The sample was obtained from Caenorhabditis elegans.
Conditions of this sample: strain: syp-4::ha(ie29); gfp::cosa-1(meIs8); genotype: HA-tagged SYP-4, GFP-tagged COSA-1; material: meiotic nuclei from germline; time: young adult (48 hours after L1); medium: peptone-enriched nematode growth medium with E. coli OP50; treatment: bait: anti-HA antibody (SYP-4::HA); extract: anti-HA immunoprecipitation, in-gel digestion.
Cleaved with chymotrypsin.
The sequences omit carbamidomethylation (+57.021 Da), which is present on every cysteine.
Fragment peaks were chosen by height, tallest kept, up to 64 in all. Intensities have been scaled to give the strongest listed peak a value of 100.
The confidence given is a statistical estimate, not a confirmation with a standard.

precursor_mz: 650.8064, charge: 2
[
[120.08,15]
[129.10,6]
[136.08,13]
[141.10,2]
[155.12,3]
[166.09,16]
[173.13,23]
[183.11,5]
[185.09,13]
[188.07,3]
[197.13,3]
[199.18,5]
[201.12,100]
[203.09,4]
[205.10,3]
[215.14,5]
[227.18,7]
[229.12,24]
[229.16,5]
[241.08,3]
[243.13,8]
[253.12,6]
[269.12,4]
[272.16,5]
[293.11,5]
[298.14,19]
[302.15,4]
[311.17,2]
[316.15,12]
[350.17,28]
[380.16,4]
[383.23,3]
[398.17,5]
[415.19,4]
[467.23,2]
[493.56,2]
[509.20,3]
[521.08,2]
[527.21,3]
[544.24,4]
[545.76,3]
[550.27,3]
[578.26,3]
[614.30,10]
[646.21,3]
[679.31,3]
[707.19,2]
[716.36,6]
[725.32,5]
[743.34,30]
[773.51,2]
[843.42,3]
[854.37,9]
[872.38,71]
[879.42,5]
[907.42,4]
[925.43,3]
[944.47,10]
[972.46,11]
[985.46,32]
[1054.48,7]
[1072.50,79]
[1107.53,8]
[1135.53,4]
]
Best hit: DLSIEEREYF (firm)
PTMs: none; Calculated monoisotopic mass: 1299.5983 Da; Precursor error: -0.0 ppm; Explained intensity: 72%; Backbone bonds with an ion: 8 of 9; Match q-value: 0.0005; From protein: Moesin/ezrin/radixin homolog 1 (frm-1, G5EEG8); Location: 57-66; Taxon: Caenorhabditis elegans
Fragment matches:
| m/z | ion |
|---|---|
| 201.12 | a2 |
| 1072.50 | y8 |
| 872.38 | y6 |
| 985.46 | y7 |
| 743.34 | y5 |
| 229.12 | b2 |
| 298.14 | b3-H2O |
| 166.09 | y1 |
| 120.08 | immonium F |
| 136.08 | immonium Y |
| 316.15 | b3 |
| 972.46 | b8 |
| 944.47 | a8 |
| 614.30 | y4 |
| 854.37 | y6-H2O |
| 1107.53 | a9 |
| 243.13 | int IE |
| 1054.48 | y8-H2O |
| 215.14 | int IE-CO |
| 725.32 | y5-H2O |
| 293.11 | int EY |
| 415.19 | int EER |
| 544.24 | int EERE |
| 1135.53 | b9 |
| 578.26 | int EREY |
| 843.42 | b7 |